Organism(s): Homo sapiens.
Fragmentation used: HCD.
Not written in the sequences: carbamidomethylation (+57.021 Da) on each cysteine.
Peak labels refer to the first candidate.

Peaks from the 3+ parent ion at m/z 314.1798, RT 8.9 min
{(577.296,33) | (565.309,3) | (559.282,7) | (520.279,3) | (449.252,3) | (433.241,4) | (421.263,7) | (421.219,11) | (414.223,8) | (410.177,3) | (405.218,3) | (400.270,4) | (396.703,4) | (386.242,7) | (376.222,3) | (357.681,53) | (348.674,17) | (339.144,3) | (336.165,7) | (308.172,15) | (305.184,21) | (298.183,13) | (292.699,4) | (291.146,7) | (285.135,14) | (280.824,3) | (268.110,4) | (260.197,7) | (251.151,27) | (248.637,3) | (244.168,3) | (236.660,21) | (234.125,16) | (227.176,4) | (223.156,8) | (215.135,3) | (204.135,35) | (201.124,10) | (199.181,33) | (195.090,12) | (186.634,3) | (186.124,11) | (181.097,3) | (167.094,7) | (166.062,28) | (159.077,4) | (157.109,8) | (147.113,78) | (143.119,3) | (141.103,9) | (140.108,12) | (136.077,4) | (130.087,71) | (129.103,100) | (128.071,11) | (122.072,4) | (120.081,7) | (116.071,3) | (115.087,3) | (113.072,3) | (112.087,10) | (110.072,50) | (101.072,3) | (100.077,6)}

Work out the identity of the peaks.
y1 +K = 147.113, y2 +G = 204.135, y3 +T = 305.184, y4 +A = 376.222, y5 +G = 433.241, y6 +S = 520.279, y7 +G = 577.296, y8^2 +H = 357.681, y9^2 +I = 414.223, b2 +II = 227.176, b4 +HG = 421.263, b6 +SG = 565.309, y1-H2O = 129.103, y1-NH3 = 130.087, y2-H2O = 186.124, y7-H2O = 559.282, y8-H2O^2 = 348.674, y9-H2O^2 = 405.218, a2 = 199.181, precursor-H2O^3 = 308.172, int TG = 159.077, int HG-CO = 167.094, int HG = 195.090, int IH-CO = 223.156, int IH = 251.151, int HGSG = 339.144, imm. H = 110.072

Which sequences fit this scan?
IIHGSGATGK
P(correct): 99%
Alternatives: none

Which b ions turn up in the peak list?
b2, b4 and b6.

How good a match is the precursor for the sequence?
The error is +4.0 ppm, given a calculated m/z of 314.1785.